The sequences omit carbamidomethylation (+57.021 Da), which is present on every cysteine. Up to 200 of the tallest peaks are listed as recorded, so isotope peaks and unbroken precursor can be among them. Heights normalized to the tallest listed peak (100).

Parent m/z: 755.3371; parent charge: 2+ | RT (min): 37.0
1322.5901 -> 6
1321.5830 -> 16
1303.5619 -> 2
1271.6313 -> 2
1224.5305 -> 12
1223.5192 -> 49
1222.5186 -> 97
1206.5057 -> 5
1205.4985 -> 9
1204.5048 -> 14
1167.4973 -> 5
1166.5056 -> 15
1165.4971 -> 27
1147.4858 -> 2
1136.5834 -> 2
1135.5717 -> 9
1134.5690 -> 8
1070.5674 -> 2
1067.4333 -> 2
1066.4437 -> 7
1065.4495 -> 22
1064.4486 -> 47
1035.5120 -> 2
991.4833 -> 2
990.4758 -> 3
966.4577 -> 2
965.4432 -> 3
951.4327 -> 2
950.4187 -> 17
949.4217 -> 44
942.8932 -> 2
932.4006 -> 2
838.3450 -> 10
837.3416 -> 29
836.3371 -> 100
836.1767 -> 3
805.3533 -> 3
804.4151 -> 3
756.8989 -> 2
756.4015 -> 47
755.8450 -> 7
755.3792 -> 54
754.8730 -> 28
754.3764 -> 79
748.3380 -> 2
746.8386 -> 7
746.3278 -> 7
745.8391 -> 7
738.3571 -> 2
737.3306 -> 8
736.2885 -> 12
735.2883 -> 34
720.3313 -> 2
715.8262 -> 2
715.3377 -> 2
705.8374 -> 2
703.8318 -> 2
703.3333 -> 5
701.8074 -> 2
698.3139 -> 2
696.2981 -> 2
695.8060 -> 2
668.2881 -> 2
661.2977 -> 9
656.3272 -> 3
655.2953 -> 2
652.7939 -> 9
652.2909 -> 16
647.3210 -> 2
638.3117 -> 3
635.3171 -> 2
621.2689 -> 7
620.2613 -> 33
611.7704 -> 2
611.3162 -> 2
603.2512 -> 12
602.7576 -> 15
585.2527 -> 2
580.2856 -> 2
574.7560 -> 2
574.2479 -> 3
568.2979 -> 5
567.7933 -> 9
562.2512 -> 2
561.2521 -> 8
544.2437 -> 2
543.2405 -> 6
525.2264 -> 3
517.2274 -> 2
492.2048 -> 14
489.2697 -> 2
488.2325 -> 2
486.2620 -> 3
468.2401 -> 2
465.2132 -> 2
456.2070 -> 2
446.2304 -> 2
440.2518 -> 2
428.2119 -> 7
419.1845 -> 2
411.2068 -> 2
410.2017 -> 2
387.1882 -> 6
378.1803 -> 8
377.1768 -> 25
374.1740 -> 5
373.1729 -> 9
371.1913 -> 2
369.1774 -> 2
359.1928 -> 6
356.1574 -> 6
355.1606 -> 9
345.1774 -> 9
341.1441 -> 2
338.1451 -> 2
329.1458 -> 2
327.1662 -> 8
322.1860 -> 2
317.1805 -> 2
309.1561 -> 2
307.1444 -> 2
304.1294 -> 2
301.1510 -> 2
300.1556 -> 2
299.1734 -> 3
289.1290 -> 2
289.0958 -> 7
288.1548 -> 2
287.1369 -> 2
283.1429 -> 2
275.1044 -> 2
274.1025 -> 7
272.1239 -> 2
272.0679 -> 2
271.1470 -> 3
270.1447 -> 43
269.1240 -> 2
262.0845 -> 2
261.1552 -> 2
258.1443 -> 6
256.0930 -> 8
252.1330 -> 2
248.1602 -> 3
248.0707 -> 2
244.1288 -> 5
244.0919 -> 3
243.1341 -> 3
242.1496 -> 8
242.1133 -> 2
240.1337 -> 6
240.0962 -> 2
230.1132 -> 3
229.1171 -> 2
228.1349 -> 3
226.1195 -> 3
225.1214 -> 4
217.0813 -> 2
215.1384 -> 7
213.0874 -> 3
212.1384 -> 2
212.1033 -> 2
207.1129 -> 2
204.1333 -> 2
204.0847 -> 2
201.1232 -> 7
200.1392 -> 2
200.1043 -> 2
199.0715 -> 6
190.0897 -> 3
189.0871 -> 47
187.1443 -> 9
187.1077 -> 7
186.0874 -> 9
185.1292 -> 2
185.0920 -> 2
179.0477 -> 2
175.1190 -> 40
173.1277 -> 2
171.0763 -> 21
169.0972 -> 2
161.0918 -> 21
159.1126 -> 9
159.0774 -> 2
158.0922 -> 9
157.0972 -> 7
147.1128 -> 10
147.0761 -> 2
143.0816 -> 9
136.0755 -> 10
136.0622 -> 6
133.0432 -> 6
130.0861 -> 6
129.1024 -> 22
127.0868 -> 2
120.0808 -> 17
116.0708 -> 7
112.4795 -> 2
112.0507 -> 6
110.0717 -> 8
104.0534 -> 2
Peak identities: 129.1024 internal-VG-CO; 157.0972 internal-VG; 158.0922 y1-NH3; 159.0774 internal-GT; 159.1126 internal-SV-CO; 161.0918 a2; 169.0972 internal-SV-H2O; 171.0763 b2-H2O; 175.1190 y1; 187.1077 internal-SV; 187.1443 internal-IT-CO; 189.0871 b2; 190.0897 b2 isotope; 199.0715 internal-TD-H2O; 201.1232 internal-DI-CO; 215.1384 internal-IT; 217.0813 internal-TD; 226.1195 internal-SVG-H2O; 229.1171 internal-DI; 240.1337 internal-VGT-H2O; 244.0919 internal-DQ; 244.1288 internal-SVG; 256.0930 internal-GTD-H2O; 258.1443 internal-VGT; 270.1447 b3-H2O; 271.1470 b3-H2O isotope; 274.1025 internal-GTD; 275.1044 internal-GTD isotope; 288.1548 b3; 317.1805 a4; 327.1662 b4-H2O; 345.1774 b4; 373.1729 internal-VGTD; 374.1740 internal-VGTD isotope; 377.1768 y3; 378.1803 y3 isotope; 387.1882 internal-GTDI; 428.2119 b5-H2O; 492.2048 y4; 543.2405 b6-H2O; 544.2437 b6-H2O isotope; 561.2521 b6; 562.2512 b6 isotope; 574.2479 y10-H2O++; 602.7576 y11-H2O++; 603.2512 y11-NH3++; 620.2613 y5; 621.2689 y5 isotope; 652.2909 y12-H2O++; 652.7939 y12-H2O++ isotope; 656.3272 b7-H2O; 661.2977 y12++; 695.8060 y13-H2O++; 696.2981 y13-NH3++; 735.2883 y6; 736.2885 y6 isotope; 746.3278 prec-H2O++; 836.3371 y7; 837.3416 y7 isotope; 838.3450 y7 2nd isotope; 932.4006 y8-NH3; 949.4217 y8; 950.4187 y8 isotope; 1064.4486 y9; 1065.4495 y9 isotope; 1066.4437 y9 2nd isotope; 1147.4858 y10-H2O; 1165.4971 y10; 1166.5056 y10 isotope; 1204.5048 y11-H2O; 1205.4985 y11-H2O isotope; 1206.5057 y11-H2O 2nd isotope; 1222.5186 y11; 1223.5192 y11 isotope; 1224.5305 y11 2nd isotope; 1321.5830 y12; 1322.5901 y12 isotope
Potential peptides:
* TSVGTDITDQDSDR	near certain, 99%
Calculated mass: 1508.6591 Da | Observed mass: 1508.660 Da | Order not fixed by the main ion series: T1-S2, S12-D13

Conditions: This sample is of Giardia lamblia ATCC 50803 origin. Conditions of this sample: material: trophozoite cells; medium: TYI-S-33; strain: WB-C6; genotype: parental, metronidazole sensitive. Proteins were cut into peptides with trypsin. Instrument and fragmentation method: Q Exactive Plus, HCD.